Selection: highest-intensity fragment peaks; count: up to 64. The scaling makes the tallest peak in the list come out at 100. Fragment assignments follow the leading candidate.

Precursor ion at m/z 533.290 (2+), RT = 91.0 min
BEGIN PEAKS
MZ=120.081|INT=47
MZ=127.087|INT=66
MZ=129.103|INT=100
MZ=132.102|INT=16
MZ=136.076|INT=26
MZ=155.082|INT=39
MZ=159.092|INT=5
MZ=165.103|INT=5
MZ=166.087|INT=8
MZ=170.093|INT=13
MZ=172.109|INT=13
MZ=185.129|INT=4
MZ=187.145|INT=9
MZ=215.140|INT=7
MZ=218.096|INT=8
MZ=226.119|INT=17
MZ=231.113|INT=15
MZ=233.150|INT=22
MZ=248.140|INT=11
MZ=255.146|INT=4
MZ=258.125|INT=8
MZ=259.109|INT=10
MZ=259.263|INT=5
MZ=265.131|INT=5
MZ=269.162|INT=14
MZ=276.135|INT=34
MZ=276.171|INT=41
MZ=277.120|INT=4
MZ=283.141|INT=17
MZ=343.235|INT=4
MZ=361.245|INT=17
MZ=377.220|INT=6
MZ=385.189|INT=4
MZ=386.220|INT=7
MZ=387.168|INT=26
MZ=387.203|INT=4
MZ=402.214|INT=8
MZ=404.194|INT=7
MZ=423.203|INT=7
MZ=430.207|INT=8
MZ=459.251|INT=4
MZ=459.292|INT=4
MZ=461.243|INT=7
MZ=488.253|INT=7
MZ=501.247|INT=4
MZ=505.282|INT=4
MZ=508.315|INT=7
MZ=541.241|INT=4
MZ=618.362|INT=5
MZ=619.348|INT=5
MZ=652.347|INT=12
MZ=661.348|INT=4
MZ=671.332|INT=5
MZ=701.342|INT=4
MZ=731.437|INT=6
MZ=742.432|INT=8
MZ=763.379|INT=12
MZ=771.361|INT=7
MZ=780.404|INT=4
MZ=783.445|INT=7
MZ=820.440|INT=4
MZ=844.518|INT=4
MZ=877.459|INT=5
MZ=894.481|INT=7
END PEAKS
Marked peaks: 127.09 = a_2 | 120.08 = imm. F | 155.08 = b_2 | 233.15 = y_2 | 361.25 = y_3 | 283.14 = b_3 | 132.10 = y_1 | 430.21 = b_4 | 402.21 = a_4 | 508.32 = y_4 | 783.45 = y_6 | 215.14 = y_2-H2O | 423.20 = internal FQF | 404.19 = internal QFQ | 894.48 = y_7-NH3 | 377.22 = internal FKT | 618.36 = y_5-H2O | 265.13 = b_3-H2O | 619.35 = y_5-NH3 | 343.24 = y_3-H2O | 501.25 = internal PQFQ | 255.15 = a_3 | 505.28 = internal QFKT | 541.24 = b_5-NH3
Possible sequences: {"GPQFQFKTI": 0.99}
Elemental formula: C51H76N12O13 | Theoretical neutral mass: 1064.5655 Da | Cleavages seen: 7 of 8 | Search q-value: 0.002 | Source protein: BCAS3 microtubule associated cell migration factor (BCAS3, Q9H6U6) | Protein's organism: Homo sapiens | Residues the ladder does not order: G1-P2

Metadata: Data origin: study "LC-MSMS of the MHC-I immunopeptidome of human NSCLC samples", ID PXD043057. Material from Homo sapiens was analysed. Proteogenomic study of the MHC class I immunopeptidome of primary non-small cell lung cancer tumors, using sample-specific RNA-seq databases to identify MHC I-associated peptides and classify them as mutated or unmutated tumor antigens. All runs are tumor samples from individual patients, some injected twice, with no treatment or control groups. The sample: material: lung tumor tissue; clinical group: non-small cell lung carcinoma; extract: MHC class I immunoprecipitation (W6/32), eluted peptides. No enzymatic digestion preceded the measurement of these peptides. Acquisition instrument: orbitrap.